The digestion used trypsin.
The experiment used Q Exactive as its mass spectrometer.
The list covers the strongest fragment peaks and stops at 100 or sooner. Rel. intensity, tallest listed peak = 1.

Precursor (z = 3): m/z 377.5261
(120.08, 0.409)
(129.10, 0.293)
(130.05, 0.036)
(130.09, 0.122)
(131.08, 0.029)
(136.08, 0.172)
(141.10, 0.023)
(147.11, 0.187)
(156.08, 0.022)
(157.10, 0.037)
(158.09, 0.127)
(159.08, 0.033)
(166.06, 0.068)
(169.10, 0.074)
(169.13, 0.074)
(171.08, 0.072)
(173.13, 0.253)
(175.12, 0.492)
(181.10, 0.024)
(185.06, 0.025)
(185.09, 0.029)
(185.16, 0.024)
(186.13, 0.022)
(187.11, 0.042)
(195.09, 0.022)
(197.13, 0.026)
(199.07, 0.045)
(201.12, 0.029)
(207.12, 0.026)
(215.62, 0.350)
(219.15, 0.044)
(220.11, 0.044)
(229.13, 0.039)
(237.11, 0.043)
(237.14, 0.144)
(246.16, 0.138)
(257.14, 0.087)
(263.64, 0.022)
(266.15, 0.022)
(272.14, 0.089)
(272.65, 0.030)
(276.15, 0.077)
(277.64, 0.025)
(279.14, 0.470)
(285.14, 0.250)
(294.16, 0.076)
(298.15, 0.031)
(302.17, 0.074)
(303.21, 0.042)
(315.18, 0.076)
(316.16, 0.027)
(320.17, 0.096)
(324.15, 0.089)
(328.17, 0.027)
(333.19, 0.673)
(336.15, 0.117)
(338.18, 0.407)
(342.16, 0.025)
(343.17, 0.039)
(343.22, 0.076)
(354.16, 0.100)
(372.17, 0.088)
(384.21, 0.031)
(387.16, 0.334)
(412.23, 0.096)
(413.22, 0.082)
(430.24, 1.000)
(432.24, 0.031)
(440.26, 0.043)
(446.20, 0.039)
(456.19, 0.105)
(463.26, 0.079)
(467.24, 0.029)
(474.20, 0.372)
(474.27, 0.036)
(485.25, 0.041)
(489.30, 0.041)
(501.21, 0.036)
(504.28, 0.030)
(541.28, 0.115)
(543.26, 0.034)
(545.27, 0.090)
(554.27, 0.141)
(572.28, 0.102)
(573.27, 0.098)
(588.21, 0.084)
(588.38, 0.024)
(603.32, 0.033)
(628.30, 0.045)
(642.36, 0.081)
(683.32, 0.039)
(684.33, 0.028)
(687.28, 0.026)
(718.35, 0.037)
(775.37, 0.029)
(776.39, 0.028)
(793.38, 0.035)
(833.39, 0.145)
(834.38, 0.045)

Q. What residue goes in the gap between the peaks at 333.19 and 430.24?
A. Measured gap 97.05 versus residue mass 97.05: a match to proline (P).

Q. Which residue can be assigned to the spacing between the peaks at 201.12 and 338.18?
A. Measured gap 137.06 versus residue mass 137.06: a match to histidine (H).

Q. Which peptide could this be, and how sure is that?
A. TVHFSEPSAR
Reliability: near certain, 99%

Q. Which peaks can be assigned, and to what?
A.
175.12  y1
246.16  y2
333.19  y3
430.24  y4
215.62  y4++
793.38  y7
201.12  b2
338.18  b3
485.25  b4
572.28  b5
158.09  y1-NH3
229.13  y2-NH3
315.18  y3-H2O
316.16  y3-NH3
412.23  y4-H2O
413.22  y4-NH3
541.28  y5-H2O
628.30  y6-H2O
320.17  b3-H2O
467.24  b4-H2O
554.27  b5-H2O
277.64  b5-H2O++
683.32  b6-H2O
342.16  b6-H2O++
173.13  a2
131.08  int. SA-CO
157.10  int. PS-CO
159.08  int. SA
185.09  int. PS
237.14  int. VH
257.14  int. HF-CO
285.14  int. HF
354.16  int. HFS-H2O
372.17  int. HFS
384.21  int. VHF
501.21  int. HFSE
120.08  Imm-F

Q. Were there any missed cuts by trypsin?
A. No.

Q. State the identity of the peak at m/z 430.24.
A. That peak, m/z 430.24, is y4: the last 4 residues (PSAR), charge 1+.

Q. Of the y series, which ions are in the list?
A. y1, y2, y3, y4 and y7.

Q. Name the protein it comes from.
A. Aminopeptidase P2 (APP2, Q8RY11), residues 521 to 530; it is shared, with other genes numbering 4.